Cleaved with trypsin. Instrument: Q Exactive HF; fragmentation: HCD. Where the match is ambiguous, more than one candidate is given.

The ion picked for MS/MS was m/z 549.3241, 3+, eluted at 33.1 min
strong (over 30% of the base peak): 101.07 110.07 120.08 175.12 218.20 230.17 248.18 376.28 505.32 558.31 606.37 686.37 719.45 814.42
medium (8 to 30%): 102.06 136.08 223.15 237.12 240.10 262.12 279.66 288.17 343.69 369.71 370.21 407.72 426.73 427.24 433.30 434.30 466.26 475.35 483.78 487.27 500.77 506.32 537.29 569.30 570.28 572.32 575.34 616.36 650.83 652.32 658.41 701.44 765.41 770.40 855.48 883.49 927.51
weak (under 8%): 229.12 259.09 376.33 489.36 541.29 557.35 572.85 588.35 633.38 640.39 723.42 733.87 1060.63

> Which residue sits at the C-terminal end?
K = lysine.

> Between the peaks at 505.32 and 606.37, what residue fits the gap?
Gap 101.05: threonine (T), residue mass 101.05.

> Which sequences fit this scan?
* [TMT6plex]-EQAQQILTEK[TMT6plex] - high, 99%

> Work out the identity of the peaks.
y1 376.28, y2 505.32, y3 606.37, y4 719.45, b3 558.31, b4 686.37, b5 814.42, b6 927.51, y3-H2O 588.35, y4-H2O 701.44, b3-NH3 541.29, immonium Q 101.07, immonium E 102.06, tag ion 230.17

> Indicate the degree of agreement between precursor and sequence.
m/z (calc) = 549.3224; error = +3.2 ppm.